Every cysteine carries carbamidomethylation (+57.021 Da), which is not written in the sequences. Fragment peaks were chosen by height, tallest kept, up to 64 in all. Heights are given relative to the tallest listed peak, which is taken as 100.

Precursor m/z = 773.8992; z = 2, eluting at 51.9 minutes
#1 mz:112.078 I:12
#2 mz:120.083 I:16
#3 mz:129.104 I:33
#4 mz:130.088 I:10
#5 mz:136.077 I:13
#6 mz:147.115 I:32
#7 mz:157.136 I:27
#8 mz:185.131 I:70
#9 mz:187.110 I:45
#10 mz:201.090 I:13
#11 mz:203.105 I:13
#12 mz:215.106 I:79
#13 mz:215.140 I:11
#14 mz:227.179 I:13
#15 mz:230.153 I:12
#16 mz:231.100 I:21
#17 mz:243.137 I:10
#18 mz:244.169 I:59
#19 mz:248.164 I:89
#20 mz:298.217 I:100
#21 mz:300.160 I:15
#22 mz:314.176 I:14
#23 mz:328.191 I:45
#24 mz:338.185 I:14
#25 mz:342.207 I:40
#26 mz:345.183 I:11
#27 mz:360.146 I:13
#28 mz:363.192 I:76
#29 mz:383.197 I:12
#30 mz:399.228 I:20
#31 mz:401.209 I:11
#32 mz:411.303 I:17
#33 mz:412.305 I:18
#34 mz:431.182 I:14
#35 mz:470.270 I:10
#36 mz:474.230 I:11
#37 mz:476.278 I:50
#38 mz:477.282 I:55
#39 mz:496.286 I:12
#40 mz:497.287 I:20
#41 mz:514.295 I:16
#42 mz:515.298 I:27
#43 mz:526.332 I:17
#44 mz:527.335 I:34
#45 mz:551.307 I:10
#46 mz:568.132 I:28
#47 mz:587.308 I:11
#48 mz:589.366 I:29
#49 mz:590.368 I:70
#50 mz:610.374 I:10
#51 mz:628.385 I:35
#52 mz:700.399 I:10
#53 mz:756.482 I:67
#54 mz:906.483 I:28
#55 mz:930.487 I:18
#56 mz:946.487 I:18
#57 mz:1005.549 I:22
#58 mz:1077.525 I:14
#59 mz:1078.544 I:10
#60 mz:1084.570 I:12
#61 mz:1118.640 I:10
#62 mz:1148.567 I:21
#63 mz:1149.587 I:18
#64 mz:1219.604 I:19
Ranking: {"DVLAAM[Oxidation]TELLDDPK": "secure"}
PTMs: oxidation on M6
Molecular formula: C66H111N15O25S
Calculated monoisotopic mass: 1545.7596 Da
Error: +15.6 ppm
Backbone bonds with an ion: 10 of 13
Source protein: UDP-N-acetylglucosamine 2-epimerase (non-hydrolyzing) (CKN69_01980, A0A7Z8D0H6)
Protein positions: 327-340
Taxon: Carnobacterium divergens
Neutral mass: 1545.784 Da
Order taken from the database: D1-V2, T7-E8
Annotation: 129.104 = y1-H2O | 130.088 = y1-NH3 | 147.115 = y1 | 187.110 = a2 | 215.106 = b2 | 244.169 = y2 | 328.191 = b3 | 342.207 = int LLD | 399.228 = b4 | 470.270 = b5 | 474.230 = y4 | 587.308 = y5 | 700.399 = y6 | 930.487 = y8 | 1077.525 = y9 | 1084.570 = y10-CH4SO | 1148.567 = y10 | 1219.604 = y11

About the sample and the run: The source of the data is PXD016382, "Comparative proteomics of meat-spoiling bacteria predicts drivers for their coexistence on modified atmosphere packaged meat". Sample conditions: material: bacterial cells; medium: meat simulation medium; time: exponential growth phase. Cleavage enzyme: trypsin. Acquisition: HCD on Q Exactive HF-X.